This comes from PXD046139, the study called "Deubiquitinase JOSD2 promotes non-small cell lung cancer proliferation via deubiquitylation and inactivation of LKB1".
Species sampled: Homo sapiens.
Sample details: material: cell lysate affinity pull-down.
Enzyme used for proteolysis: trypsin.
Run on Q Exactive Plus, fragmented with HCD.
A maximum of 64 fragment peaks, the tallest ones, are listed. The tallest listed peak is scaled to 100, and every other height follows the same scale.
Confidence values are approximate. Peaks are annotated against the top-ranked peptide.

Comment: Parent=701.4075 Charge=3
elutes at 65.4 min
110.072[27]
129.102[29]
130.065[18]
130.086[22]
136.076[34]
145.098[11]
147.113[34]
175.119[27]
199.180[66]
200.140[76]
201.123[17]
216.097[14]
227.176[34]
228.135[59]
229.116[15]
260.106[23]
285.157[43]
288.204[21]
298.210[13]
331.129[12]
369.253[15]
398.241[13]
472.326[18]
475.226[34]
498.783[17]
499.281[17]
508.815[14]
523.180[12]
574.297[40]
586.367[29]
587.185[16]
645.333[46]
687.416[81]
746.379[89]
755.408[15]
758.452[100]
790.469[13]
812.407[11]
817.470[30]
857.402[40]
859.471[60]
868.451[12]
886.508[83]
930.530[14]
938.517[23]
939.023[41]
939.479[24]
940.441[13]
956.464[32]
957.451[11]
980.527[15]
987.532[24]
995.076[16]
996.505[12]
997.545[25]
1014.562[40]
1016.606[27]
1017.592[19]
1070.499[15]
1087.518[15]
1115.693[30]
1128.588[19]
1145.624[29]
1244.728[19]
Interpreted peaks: 175.12 y1 +R; 475.23 y4 +GNE; 574.30 y5 +V; 645.33 y6 +A; 746.38 y7 +T; 859.47 y8 +I; 987.53 y9 +Q; 938.52 y18²⁺; 995.08 y19²⁺ +L; 227.18 b2 +IL; 298.21 b3 +A; 369.25 b4 +A; 1016.61 b10; 508.82 b10²⁺; 1115.69 b11 +V; 199.18 a2; 228.14 int AVG; 285.16 int LGN; 110.07 immonium H; 939.02 y18²⁺ 13C
ID: ILAAILHLGNVQITAVGNER
Estimated probability: 99%
Lower-ranked matches: none in contention
PTMs: none; Molecular formula: C93H160N28O27; Calculated mass: 2101.2008 Da; Intensity explained: 39%; Bonds covered: 12 of 19; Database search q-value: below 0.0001; Organism: Homo sapiens; Precursor neutral mass: 2101.201 Da; Residues the ladder does not order: I5-N10, G17-E19